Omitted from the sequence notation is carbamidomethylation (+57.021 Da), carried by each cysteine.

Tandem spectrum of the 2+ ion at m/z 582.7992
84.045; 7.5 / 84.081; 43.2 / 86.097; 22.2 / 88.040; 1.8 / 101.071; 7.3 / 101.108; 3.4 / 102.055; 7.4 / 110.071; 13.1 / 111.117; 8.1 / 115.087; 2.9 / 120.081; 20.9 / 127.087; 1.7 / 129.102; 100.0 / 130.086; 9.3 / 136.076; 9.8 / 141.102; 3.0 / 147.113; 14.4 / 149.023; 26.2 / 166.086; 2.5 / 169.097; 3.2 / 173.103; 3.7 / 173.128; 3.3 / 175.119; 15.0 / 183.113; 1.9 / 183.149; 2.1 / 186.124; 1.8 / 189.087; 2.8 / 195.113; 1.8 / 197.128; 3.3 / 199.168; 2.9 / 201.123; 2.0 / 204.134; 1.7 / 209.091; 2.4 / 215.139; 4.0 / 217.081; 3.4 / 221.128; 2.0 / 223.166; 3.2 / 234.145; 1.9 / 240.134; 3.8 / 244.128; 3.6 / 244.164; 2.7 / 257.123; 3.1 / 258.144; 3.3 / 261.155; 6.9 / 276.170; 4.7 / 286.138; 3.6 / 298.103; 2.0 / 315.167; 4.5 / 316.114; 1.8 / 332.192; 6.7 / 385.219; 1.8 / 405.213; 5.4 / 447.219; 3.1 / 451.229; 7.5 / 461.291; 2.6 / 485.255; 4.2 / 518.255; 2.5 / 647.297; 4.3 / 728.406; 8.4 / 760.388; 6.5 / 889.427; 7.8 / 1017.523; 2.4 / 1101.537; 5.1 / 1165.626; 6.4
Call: FKEIEADANK, 99%
Modifications: none
Molecular formula: C51H81N13O18
Theoretical neutral mass: 1163.5823 Da
Mass error: +1.4 ppm
Intensity explained: 61%
Measured neutral mass: 1163.584 Da
Stretches of unproven order: none
Fragment annotation:
Imm-E-H2O 84.045
Imm-K-NH3 84.081
Imm-L/I 86.097
Imm-D 88.040
Imm-K 101.108
Imm-E 102.055
Imm-F 120.081
y1-H2O 129.102
y1-NH3 130.086
y1 147.113
y2-NH3 244.128
y2 261.155
b2 276.170
int. EAD-H2O 298.103
y3-NH3 315.167
int. EAD 316.114
y3 332.192
b3 405.213
y4 447.219
y5 518.255
y6 647.297
y7 760.388
y8 889.427
y9 1017.523

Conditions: The sample originates from Schistosoma mansoni. Sample conditions: material: male posterior third (back end); time: adult, 45 days after mouse infection; sex: male. The peptides result from digestion with trypsin.